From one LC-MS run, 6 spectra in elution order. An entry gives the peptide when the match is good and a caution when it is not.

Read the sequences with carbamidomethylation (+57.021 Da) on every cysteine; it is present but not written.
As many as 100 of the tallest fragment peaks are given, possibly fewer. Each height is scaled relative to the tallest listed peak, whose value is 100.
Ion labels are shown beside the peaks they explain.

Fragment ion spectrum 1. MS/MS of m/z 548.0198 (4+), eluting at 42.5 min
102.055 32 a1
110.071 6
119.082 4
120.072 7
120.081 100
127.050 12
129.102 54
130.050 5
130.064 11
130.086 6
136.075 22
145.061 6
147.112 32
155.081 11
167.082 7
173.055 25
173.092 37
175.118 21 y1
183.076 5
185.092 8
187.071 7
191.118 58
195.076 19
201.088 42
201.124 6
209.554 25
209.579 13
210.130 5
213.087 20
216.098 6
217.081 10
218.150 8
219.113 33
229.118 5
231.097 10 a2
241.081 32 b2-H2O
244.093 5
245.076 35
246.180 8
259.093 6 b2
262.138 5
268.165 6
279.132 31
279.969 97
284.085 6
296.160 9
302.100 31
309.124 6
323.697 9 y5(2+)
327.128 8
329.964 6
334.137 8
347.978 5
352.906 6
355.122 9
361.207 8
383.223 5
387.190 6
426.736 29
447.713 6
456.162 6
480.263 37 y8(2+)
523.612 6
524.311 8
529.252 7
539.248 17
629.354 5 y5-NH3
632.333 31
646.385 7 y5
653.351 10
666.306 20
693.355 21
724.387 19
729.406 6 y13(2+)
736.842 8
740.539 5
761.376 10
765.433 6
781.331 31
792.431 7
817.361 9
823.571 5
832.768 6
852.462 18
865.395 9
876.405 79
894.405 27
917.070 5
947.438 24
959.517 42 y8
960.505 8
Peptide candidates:
* EEETNEAAEKVPSETELKR (65%)
Neutral mass: 2188.050 Da

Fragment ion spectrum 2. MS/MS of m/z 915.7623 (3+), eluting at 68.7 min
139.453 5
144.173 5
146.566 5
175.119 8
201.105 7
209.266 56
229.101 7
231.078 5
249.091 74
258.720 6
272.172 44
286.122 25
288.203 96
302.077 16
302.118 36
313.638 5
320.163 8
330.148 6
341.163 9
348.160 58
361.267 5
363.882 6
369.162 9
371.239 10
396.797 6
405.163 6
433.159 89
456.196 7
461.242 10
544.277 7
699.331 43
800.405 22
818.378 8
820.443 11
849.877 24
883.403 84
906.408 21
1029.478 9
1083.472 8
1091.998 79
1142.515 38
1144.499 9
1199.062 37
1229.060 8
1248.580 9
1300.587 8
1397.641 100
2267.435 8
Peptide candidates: no reliable match
Neutral mass: 2744.265 Da

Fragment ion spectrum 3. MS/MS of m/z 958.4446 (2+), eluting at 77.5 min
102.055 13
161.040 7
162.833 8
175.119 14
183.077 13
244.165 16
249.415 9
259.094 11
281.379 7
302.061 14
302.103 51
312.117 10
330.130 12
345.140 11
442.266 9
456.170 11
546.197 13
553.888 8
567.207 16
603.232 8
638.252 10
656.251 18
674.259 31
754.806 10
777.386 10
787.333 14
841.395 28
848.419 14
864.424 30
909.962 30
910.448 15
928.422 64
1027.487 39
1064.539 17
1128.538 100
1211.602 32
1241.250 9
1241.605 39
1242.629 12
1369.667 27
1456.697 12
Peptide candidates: no confident match
Neutral mass: 1914.875 Da
A peptide near this m/z would explain some peaks: EAEESGAITVSGSEM[Oxidation]FVR (2+), giving y1 175.12, b3 330.13, b7 674.26, y8 928.42, y9 1027.49, y10 1128.54

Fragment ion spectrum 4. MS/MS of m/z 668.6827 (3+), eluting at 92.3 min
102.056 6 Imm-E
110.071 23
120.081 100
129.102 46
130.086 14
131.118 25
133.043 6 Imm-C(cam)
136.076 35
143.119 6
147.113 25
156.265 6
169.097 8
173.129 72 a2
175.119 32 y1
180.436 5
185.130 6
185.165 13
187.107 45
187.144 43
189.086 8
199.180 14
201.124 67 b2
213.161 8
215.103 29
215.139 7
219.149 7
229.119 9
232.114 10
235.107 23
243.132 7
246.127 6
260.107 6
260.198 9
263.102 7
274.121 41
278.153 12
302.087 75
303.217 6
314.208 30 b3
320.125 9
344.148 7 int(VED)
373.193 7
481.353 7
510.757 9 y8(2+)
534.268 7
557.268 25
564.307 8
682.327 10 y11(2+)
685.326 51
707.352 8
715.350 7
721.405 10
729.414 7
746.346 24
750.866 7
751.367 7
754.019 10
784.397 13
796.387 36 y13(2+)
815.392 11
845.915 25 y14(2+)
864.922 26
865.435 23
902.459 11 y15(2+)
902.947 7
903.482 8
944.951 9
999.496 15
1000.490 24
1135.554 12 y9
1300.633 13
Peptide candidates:
* SILVVEDIDCSIELKDR (90%)
Modifications: only the fixed ones
Formula: C85H146N22O31S
Intensity explained: 24%
Neutral mass: 2003.026 Da

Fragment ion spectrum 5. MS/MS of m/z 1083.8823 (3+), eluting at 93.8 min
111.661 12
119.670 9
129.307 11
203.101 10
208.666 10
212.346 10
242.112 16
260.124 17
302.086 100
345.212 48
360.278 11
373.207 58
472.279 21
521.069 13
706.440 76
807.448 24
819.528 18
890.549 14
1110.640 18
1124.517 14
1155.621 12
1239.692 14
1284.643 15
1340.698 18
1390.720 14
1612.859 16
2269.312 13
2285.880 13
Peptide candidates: unassigned
Neutral mass: 3248.625 Da

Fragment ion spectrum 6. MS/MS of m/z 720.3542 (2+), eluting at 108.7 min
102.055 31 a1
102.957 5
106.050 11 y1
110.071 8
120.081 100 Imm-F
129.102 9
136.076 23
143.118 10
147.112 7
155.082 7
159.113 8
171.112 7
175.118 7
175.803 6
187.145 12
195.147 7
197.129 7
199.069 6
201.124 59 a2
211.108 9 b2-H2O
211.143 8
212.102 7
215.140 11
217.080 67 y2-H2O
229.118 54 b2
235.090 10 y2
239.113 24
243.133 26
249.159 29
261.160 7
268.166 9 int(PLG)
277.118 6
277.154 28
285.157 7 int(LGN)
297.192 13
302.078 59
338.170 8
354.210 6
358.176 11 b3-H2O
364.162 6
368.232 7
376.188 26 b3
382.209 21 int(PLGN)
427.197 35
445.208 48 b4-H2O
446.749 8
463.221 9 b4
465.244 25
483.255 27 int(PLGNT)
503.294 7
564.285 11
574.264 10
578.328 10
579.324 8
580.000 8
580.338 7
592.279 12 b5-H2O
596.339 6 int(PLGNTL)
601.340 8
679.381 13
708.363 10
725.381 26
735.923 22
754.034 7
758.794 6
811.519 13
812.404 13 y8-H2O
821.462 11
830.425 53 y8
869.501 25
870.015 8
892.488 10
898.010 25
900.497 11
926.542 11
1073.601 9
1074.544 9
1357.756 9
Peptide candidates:
* EVFSFPLGNTLES (85%)
Modifications: none
Formula: C66H98N14O22
Intensity explained: 44%
Neutral mass: 1438.694 Da

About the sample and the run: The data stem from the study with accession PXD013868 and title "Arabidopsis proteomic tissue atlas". Source species: Arabidopsis thaliana. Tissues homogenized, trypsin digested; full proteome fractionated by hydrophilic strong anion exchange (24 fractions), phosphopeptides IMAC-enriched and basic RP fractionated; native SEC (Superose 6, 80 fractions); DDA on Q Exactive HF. Sample details: strain: Columbia-0; genotype: wild type. Peptides were generated by digestion with trypsin. Instrument = Q Exactive HF; fragmentation = HCD.